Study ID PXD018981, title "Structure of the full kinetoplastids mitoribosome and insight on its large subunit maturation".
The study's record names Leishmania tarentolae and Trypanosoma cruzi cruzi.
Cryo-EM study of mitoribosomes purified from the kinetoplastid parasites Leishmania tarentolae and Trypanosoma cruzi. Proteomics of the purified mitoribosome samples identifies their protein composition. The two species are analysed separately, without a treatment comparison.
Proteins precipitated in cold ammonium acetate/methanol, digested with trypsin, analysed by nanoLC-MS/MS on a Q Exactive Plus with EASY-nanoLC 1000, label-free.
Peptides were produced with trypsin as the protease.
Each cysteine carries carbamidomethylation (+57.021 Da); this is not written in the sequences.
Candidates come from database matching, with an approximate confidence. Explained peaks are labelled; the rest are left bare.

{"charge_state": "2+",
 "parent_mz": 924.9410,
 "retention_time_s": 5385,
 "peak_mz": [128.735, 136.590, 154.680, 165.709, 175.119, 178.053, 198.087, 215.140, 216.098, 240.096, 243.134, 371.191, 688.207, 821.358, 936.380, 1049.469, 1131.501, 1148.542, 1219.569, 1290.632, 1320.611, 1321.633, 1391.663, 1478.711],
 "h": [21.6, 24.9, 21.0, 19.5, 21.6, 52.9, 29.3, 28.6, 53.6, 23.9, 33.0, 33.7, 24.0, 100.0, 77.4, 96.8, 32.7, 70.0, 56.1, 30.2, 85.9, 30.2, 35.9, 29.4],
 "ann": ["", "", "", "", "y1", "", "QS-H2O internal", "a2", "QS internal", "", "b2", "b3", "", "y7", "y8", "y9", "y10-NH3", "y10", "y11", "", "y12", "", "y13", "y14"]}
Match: LEQSATAVLDACQEASR, 99%
Modified residues: only the fixed ones
Theoretical neutral mass: 1847.8683 Da
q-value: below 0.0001
Neutral mass: 1847.867 Da
Order not shown by the fragments: L1-E2, A11-S16